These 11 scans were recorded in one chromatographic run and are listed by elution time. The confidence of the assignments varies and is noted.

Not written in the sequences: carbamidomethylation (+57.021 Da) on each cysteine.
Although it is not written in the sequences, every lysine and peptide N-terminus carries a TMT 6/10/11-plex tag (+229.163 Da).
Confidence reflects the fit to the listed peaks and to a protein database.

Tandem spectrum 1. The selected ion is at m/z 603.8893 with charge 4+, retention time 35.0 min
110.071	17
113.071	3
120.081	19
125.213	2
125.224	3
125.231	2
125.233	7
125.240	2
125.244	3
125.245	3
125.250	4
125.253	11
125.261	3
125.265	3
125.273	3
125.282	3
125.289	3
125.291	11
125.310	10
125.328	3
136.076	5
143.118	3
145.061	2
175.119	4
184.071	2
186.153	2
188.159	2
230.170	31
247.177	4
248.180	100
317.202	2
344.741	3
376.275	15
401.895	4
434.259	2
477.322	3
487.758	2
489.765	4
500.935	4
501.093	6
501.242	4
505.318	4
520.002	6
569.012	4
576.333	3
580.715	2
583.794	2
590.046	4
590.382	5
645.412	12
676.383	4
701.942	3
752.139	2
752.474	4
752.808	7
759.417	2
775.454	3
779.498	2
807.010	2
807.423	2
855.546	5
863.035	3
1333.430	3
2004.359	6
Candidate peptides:
* TKPAATATKPLPATK	moderate, 70%
Observed mass: 2411.528 Da
Ions assigned:
110.071	17	unknown
113.071	3	unknown
120.081	19	unknown
125.213	2	unknown
125.224	3	unknown
125.231	2	unknown
125.233	7	unknown
125.240	2	unknown
125.244	3	unknown
125.245	3	unknown
125.250	4	unknown
125.253	11	unknown
125.261	3	unknown
125.265	3	unknown
125.273	3	unknown
125.282	3	unknown
125.289	3	unknown
125.291	11	unknown
125.310	10	unknown
125.328	3	unknown
136.076	5	unknown
143.118	3	unknown
145.061	2	unknown
175.119	4	unknown
184.071	2	unknown
186.153	2	unknown
188.159	2	unknown
230.170	31	whole tag
247.177	4	unknown
248.180	100	unknown
317.202	2	unknown
344.741	3	b2^2
376.275	15	y1
401.895	4	unknown
434.259	2	unknown
477.322	3	y2
487.758	2	unknown
489.765	4	unknown
500.935	4	unknown
501.093	6	unknown
501.242	4	unknown
505.318	4	unknown
520.002	6	b9^3
569.012	4	unknown
576.333	3	unknown
580.715	2	unknown
583.794	2	unknown
590.046	4	b11^3
590.382	5	b11^3 13C
645.412	12	y4
676.383	4	unknown
701.942	3	unknown
752.139	2	unknown
752.474	4	unknown
752.808	7	unknown
759.417	2	unknown
775.454	3	unknown
779.498	2	b9^2
807.010	2	unknown
807.423	2	unknown
855.546	5	y6
863.035	3	y13^2
1333.430	3	unknown
2004.359	6	unknown

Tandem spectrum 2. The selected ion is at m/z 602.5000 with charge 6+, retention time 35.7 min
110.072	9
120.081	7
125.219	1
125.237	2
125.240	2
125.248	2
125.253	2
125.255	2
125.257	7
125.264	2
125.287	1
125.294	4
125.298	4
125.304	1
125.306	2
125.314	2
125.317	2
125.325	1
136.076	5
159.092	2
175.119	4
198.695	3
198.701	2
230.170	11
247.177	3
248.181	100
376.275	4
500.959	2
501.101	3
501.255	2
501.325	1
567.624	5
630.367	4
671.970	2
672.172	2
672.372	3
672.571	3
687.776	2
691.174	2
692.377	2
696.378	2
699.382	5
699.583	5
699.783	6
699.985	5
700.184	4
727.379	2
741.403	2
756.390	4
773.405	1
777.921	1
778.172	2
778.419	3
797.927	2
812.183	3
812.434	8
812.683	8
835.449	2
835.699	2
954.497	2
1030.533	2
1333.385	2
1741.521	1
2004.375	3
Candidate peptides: no reliable match
Observed mass: 3608.956 Da

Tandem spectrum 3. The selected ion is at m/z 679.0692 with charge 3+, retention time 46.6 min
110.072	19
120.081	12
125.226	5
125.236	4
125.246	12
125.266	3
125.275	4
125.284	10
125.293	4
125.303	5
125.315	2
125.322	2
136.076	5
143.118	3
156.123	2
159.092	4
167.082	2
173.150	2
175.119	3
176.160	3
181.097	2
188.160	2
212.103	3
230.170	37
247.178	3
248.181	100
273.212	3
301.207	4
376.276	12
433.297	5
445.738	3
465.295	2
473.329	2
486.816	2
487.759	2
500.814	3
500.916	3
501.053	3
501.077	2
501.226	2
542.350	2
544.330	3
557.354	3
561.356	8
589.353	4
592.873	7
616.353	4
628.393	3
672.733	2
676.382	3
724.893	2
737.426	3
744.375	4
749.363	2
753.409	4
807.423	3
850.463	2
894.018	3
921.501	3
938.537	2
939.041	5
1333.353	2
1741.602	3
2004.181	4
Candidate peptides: no peptide assigned
Observed mass: 2034.186 Da

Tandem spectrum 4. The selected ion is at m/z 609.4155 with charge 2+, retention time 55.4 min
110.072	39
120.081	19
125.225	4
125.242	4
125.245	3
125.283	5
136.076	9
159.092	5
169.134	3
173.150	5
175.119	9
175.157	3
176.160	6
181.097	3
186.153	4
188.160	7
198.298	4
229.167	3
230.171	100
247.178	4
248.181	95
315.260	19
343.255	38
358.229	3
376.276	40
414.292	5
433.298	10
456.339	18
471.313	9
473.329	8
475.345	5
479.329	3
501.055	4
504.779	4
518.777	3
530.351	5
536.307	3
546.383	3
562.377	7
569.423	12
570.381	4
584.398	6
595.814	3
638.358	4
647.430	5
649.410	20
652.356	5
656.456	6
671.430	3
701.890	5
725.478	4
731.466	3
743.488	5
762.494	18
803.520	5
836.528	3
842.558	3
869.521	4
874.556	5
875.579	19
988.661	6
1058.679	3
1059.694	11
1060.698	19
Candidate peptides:
* IIISSVK	high, 90%
Calculated mass: 1216.8161 Da; Observed mass: 1216.816 Da
Ions assigned:
110.072	39	unknown
120.081	19	unknown
125.225	4	unknown
125.242	4	unknown
125.245	3	unknown
125.283	5	unknown
136.076	9	unknown
159.092	5	unknown
169.134	3	unknown
173.150	5	unknown
175.119	9	unknown
175.157	3	unknown
176.160	6	unknown
181.097	3	unknown
186.153	4	unknown
188.160	7	unknown
198.298	4	unknown
229.167	3	unknown
230.171	100	whole tag
247.178	4	unknown
248.181	95	unknown
315.260	19	a1
343.255	38	b1
358.229	3	unknown
376.276	40	y1
414.292	5	unknown
433.298	10	unknown
456.339	18	b2
471.313	9	unknown
473.329	8	unknown
475.345	5	y2
479.329	3	unknown
501.055	4	unknown
504.779	4	unknown
518.777	3	unknown
530.351	5	unknown
536.307	3	unknown
546.383	3	unknown
562.377	7	y3
569.423	12	b3
570.381	4	unknown
584.398	6	unknown
595.814	3	unknown
638.358	4	unknown
647.430	5	unknown
649.410	20	y4
652.356	5	unknown
656.456	6	b4
671.430	3	unknown
701.890	5	unknown
725.478	4	b5-H2O
731.466	3	unknown
743.488	5	b5
762.494	18	y5
803.520	5	unknown
836.528	3	unknown
842.558	3	b6
869.521	4	unknown
874.556	5	unknown
875.579	19	y6
988.661	6	unknown
1058.679	3	unknown
1059.694	11	unknown
1060.698	19	unknown

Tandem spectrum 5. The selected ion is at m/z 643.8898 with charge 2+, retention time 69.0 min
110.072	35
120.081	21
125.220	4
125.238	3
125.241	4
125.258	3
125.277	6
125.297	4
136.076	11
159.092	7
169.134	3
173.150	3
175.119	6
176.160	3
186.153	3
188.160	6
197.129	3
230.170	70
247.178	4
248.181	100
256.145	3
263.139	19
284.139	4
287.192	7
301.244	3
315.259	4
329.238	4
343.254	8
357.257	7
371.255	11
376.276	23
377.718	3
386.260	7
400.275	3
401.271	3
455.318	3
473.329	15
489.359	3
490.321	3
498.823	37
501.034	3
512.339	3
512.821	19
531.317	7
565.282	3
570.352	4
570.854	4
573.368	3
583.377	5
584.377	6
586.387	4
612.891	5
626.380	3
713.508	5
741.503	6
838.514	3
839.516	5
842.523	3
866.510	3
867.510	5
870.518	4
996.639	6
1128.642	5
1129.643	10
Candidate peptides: unassigned
Observed mass: 1285.765 Da

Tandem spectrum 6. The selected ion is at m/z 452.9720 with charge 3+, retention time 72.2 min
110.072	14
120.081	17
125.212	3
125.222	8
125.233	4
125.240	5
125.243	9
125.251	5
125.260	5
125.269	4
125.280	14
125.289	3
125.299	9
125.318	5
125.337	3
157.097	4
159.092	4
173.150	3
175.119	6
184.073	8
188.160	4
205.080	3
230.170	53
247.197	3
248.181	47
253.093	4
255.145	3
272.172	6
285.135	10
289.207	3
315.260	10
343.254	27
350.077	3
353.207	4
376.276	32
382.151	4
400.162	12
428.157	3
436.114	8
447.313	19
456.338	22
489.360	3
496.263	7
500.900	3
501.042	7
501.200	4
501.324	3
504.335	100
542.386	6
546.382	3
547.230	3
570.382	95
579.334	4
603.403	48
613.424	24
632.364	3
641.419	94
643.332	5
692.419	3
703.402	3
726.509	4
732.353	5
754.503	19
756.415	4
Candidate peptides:
* ILNAIVGAK	very high, 99%
Calculated mass: 1355.8906 Da; Observed mass: 1355.894 Da
Ions assigned:
110.072	14	unknown
120.081	17	unknown
125.212	3	unknown
125.222	8	unknown
125.233	4	unknown
125.240	5	unknown
125.243	9	unknown
125.251	5	unknown
125.260	5	unknown
125.269	4	unknown
125.280	14	unknown
125.289	3	unknown
125.299	9	unknown
125.318	5	unknown
125.337	3	unknown
157.097	4	int. VG
159.092	4	unknown
173.150	3	unknown
175.119	6	unknown
184.073	8	unknown
188.160	4	unknown
205.080	3	unknown
230.170	53	whole tag
247.197	3	unknown
248.181	47	unknown
253.093	4	unknown
255.145	3	unknown
272.172	6	unknown
285.135	10	unknown
289.207	3	unknown
315.260	10	a1
343.254	27	b1
350.077	3	unknown
353.207	4	unknown
376.276	32	y1
382.151	4	unknown
400.162	12	unknown
428.157	3	unknown
436.114	8	unknown
447.313	19	y2
456.338	22	b2
489.360	3	unknown
496.263	7	unknown
500.900	3	unknown
501.042	7	unknown
501.200	4	unknown
501.324	3	unknown
504.335	100	y3
542.386	6	a3
546.382	3	unknown
547.230	3	unknown
570.382	95	b3
579.334	4	unknown
603.403	48	y4
613.424	24	a4
632.364	3	unknown
641.419	94	b4
643.332	5	unknown
692.419	3	unknown
703.402	3	unknown
726.509	4	a5
732.353	5	unknown
754.503	19	b5
756.415	4	unknown

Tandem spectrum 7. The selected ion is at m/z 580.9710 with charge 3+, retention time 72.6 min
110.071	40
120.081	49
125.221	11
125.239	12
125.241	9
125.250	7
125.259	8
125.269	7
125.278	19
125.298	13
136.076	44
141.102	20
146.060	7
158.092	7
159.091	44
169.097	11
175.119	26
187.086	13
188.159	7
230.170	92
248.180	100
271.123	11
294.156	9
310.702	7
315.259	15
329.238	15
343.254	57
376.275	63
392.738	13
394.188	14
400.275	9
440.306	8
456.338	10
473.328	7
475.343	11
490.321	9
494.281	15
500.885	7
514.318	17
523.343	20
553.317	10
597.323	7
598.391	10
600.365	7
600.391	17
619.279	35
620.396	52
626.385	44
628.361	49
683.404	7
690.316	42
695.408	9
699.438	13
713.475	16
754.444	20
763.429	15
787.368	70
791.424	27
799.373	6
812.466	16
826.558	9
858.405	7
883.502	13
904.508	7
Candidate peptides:
* LPWWAAPAGGSNER	very high, 99%
Calculated mass: 1739.8946 Da; Observed mass: 1739.891 Da
Ions assigned:
110.071	40	unknown
120.081	49	unknown
125.221	11	unknown
125.239	12	unknown
125.241	9	unknown
125.250	7	unknown
125.259	8	unknown
125.269	7	unknown
125.278	19	unknown
125.298	13	unknown
136.076	44	unknown
141.102	20	unknown
146.060	7	unknown
158.092	7	y1-NH3
159.091	44	immonium W
169.097	11	unknown
175.119	26	y1
187.086	13	unknown
188.159	7	unknown
230.170	92	whole tag
248.180	100	unknown
271.123	11	unknown
294.156	9	unknown
310.702	7	unknown
315.259	15	a1
329.238	15	unknown
343.254	57	b1
376.275	63	unknown
392.738	13	unknown
394.188	14	y8^2
400.275	9	unknown
440.306	8	b2
456.338	10	unknown
473.328	7	unknown
475.343	11	unknown
490.321	9	unknown
494.281	15	unknown
500.885	7	unknown
514.318	17	unknown
523.343	20	unknown
553.317	10	unknown
597.323	7	unknown
598.391	10	a3
600.365	7	unknown
600.391	17	unknown
619.279	35	y6
620.396	52	unknown
626.385	44	b3
628.361	49	unknown
683.404	7	unknown
690.316	42	y7
695.408	9	unknown
699.438	13	unknown
713.475	16	unknown
754.444	20	unknown
763.429	15	unknown
787.368	70	y8
791.424	27	unknown
799.373	6	unknown
812.466	16	b4
826.558	9	unknown
858.405	7	y9
883.502	13	b5
904.508	7	unknown

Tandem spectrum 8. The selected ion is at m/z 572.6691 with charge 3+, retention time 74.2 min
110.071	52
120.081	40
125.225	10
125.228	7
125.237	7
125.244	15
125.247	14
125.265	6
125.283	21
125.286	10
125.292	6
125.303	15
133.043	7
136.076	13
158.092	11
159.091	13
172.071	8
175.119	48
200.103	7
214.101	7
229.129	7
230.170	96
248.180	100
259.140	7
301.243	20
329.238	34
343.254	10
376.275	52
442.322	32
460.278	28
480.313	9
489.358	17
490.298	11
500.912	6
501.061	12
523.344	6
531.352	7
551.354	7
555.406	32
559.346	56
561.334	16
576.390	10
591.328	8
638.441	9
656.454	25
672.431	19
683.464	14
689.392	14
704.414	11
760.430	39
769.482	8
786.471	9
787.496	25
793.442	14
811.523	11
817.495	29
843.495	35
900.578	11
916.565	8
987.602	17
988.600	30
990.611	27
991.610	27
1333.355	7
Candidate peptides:
* VMVINGIAQATLTR	high, 90%
Calculated mass: 1714.9967 Da; Observed mass: 1714.985 Da
Ions assigned:
110.071	52	unknown
120.081	40	unknown
125.225	10	unknown
125.228	7	unknown
125.237	7	unknown
125.244	15	unknown
125.247	14	unknown
125.265	6	unknown
125.283	21	unknown
125.286	10	unknown
125.292	6	unknown
125.303	15	unknown
133.043	7	unknown
136.076	13	unknown
158.092	11	y1-NH3
159.091	13	unknown
172.071	8	unknown
175.119	48	y1
200.103	7	unknown
214.101	7	unknown
229.129	7	unknown
230.170	96	whole tag
248.180	100	unknown
259.140	7	y2-NH3
301.243	20	a1
329.238	34	b1
343.254	10	unknown
376.275	52	unknown
442.322	32	unknown
460.278	28	b2
480.313	9	unknown
489.358	17	unknown
490.298	11	y4
500.912	6	unknown
501.061	12	unknown
523.344	6	unknown
531.352	7	a3
551.354	7	unknown
555.406	32	unknown
559.346	56	b3
561.334	16	y5
576.390	10	unknown
591.328	8	unknown
638.441	9	unknown
656.454	25	unknown
672.431	19	b4
683.464	14	unknown
689.392	14	y6
704.414	11	unknown
760.430	39	y7
769.482	8	unknown
786.471	9	b5
787.496	25	unknown
793.442	14	unknown
811.523	11	unknown
817.495	29	unknown
843.495	35	b6
900.578	11	unknown
916.565	8	unknown
987.602	17	unknown
988.600	30	unknown
990.611	27	unknown
991.610	27	unknown
1333.355	7	unknown
Another precursor seems to contribute: VLLTMIAR, 2+, precursor 573.37. Ions: b2 442.322; b3 555.406; y5 591.328; b4 656.454; y6 704.414; b5 787.496; y7 817.495; b6 900.578

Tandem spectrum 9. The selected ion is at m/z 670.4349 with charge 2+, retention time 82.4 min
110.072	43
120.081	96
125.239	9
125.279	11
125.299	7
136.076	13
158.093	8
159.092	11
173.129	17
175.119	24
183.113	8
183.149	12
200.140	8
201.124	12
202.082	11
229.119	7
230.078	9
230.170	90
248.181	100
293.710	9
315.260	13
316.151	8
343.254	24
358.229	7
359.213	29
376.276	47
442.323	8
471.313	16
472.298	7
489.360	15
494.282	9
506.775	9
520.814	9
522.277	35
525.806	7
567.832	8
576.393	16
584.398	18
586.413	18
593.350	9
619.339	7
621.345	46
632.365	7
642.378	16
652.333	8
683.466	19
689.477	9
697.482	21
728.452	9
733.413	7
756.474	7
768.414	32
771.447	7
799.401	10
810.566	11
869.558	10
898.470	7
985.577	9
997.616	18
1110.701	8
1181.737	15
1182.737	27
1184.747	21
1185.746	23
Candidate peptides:
* LQLLLQGLGR	high, 90%
Calculated mass: 1338.8550 Da; Observed mass: 1338.855 Da
Ions assigned:
110.072	43	unknown
120.081	96	unknown
125.239	9	unknown
125.279	11	unknown
125.299	7	unknown
136.076	13	unknown
158.093	8	y1-NH3
159.092	11	unknown
173.129	17	unknown
175.119	24	y1
183.113	8	unknown
183.149	12	unknown
200.140	8	unknown
201.124	12	unknown
202.082	11	unknown
229.119	7	unknown
230.078	9	unknown
230.170	90	whole tag
248.181	100	unknown
293.710	9	unknown
315.260	13	a1
316.151	8	unknown
343.254	24	b1
358.229	7	unknown
359.213	29	unknown
376.276	47	unknown
442.323	8	unknown
471.313	16	b2
472.298	7	unknown
489.360	15	unknown
494.282	9	unknown
506.775	9	unknown
520.814	9	unknown
522.277	35	unknown
525.806	7	unknown
567.832	8	unknown
576.393	16	unknown
584.398	18	b3
586.413	18	unknown
593.350	9	unknown
619.339	7	unknown
621.345	46	unknown
632.365	7	unknown
642.378	16	unknown
652.333	8	unknown
683.466	19	unknown
689.477	9	unknown
697.482	21	b4
728.452	9	unknown
733.413	7	unknown
756.474	7	y7
768.414	32	unknown
771.447	7	unknown
799.401	10	unknown
810.566	11	b5
869.558	10	y8
898.470	7	unknown
985.577	9	unknown
997.616	18	y9
1110.701	8	unknown
1181.737	15	unknown
1182.737	27	unknown
1184.747	21	unknown
1185.746	23	unknown

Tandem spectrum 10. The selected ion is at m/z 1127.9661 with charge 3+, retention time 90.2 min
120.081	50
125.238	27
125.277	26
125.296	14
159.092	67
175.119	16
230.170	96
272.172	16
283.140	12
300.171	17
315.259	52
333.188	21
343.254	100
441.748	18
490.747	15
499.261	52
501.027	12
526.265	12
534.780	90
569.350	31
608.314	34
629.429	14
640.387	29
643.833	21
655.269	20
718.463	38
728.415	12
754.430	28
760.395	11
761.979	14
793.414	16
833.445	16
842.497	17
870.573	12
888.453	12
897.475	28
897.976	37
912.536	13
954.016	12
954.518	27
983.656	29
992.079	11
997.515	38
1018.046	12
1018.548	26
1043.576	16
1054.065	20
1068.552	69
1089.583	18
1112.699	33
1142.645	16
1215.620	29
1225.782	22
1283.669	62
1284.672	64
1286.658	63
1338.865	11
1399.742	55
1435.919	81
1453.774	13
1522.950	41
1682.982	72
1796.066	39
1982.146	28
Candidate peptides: not identified
Observed mass: 3380.876 Da

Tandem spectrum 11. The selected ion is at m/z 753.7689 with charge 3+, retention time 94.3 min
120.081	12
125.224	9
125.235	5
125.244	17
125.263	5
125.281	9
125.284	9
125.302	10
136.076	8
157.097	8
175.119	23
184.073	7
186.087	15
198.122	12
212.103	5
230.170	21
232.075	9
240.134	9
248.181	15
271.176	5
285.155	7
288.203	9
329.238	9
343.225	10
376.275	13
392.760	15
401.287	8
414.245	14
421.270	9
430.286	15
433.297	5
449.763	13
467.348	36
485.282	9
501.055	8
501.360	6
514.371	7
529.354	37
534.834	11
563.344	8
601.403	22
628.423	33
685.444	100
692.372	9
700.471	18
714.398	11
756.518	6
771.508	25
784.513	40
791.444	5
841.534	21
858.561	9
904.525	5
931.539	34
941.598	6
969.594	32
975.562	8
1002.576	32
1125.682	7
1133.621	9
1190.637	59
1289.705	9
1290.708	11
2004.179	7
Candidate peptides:
* VTVVGVGQVGMACAVSILLR isolated at M+1	high, 90%
Calculated mass: 2257.2853 Da; Observed mass: 2258.285 Da (M+1 peak)
Ions assigned:
120.081	12	unknown
125.224	9	unknown
125.235	5	unknown
125.244	17	unknown
125.263	5	unknown
125.281	9	unknown
125.284	9	unknown
125.302	10	unknown
136.076	8	unknown
157.097	8	int. VG
175.119	23	y1
184.073	7	unknown
186.087	15	int. GQ
198.122	12	unknown
212.103	5	unknown
230.170	21	whole tag
232.075	9	int. AC
240.134	9	unknown
248.181	15	unknown
271.176	5	y2-NH3
285.155	7	int. VGQ
288.203	9	y2
329.238	9	b1
343.225	10	unknown
376.275	13	unknown
392.760	15	unknown
401.287	8	y3
414.245	14	unknown
421.270	9	unknown
430.286	15	b2
433.297	5	unknown
449.763	13	unknown
467.348	36	unknown
485.282	9	unknown
501.055	8	unknown
501.360	6	a3
514.371	7	y4
529.354	37	b3
534.834	11	unknown
563.344	8	unknown
601.403	22	y5
628.423	33	b4
685.444	100	b5
692.372	9	unknown
700.471	18	y6
714.398	11	unknown
756.518	6	a6
771.508	25	y7
784.513	40	b6
791.444	5	unknown
841.534	21	b7
858.561	9	unknown
904.525	5	unknown
931.539	34	y8
941.598	6	a8
969.594	32	b8
975.562	8	unknown
1002.576	32	y9
1125.682	7	b10
1133.621	9	y10
1190.637	59	y11
1289.705	9	y12
1290.708	11	y12 13C
2004.179	7	unknown

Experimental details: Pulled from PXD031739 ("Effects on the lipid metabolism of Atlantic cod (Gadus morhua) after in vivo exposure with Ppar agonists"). Material from Gadus morhua was analysed. Experimental condition: material: liver. Enzyme: trypsin. The measurements used Q Exactive as the mass spectrometer and HCD for fragmentation.